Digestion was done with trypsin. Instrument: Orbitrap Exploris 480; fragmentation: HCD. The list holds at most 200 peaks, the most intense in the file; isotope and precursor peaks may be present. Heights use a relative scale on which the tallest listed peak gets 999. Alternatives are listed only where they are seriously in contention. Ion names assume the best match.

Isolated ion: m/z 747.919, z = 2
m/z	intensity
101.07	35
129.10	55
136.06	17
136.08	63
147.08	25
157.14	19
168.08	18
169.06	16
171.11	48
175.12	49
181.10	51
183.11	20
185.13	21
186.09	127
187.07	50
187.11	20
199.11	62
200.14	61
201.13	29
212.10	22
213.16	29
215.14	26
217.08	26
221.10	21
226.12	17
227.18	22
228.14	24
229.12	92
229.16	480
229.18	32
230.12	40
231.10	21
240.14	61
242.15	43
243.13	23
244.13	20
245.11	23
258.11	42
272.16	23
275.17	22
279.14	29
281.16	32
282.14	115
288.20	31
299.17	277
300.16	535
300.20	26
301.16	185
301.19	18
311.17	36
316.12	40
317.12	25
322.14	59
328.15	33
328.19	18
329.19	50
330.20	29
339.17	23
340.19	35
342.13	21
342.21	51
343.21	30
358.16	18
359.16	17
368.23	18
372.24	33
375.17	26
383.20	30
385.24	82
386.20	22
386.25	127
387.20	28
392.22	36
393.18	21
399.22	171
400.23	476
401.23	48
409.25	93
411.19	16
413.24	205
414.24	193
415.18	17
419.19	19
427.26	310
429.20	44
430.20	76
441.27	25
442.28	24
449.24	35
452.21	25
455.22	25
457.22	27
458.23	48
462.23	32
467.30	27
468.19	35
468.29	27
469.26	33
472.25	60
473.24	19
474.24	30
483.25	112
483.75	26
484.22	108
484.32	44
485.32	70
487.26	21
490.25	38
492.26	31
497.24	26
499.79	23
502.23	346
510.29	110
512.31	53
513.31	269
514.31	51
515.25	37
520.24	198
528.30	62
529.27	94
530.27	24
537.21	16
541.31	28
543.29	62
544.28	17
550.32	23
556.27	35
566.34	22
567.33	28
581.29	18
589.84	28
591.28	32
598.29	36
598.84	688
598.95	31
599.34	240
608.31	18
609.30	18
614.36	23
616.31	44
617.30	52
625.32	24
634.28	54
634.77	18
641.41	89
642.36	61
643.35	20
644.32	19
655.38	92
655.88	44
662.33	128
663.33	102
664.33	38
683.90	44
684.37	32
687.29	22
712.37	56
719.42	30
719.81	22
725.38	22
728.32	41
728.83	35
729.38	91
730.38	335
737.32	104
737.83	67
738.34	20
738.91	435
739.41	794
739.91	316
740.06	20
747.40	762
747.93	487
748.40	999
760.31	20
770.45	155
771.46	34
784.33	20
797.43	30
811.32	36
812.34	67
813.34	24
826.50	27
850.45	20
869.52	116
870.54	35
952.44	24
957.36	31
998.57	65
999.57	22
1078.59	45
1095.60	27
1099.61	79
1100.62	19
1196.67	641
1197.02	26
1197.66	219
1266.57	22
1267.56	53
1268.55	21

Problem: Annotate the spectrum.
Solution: a1 101.07 | b2-H2O 168.08 | GL internal 171.11 | y1 175.12 | PT-H2O internal 181.10 | b2 186.09 | PT internal 199.11 | PGA internal 226.12 | TE internal 231.10 | b3-H2O 281.16 | b3-NH3 282.14 | b3 299.17 | PTE internal 328.15 | EVE internal 358.16 | y4-NH3 383.20 | y4 400.23 | y4 isotope 401.23 | b9-NH3²⁺ 483.25 | b9-NH3²⁺ isotope 483.75 | y9²⁺ 499.79 | y5 513.31 | y5 isotope 514.31 | y10-H2O²⁺ 541.31 | y10²⁺ 550.32 | y11-H2O²⁺ 589.84 | y11²⁺ 598.84 | y11²⁺ isotope 599.34 | b6-H2O 608.31 | y6 641.41 | y12²⁺ 655.38 | y13²⁺ 683.90 | b7 725.38 | precursor-H2O²⁺ 738.91 | precursor-NH3²⁺ 739.41 | precursor-NH3²⁺ isotope 739.91 | y7 770.45 | y7 isotope 771.46 | y8 869.52 | y9 998.57 | y9 isotope 999.57 | b10-NH3 1078.59 | b10 1095.60 | y10 1099.61 | y10 isotope 1100.62 | y11 1196.67 | y11 isotope 1197.66

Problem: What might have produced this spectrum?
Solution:
1) QGLPTEVEKIPGAR (near certain)

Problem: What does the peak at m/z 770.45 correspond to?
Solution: Identity of m/z 770.45: y7 - the last 7 residues (EKIPGAR), charge 1+.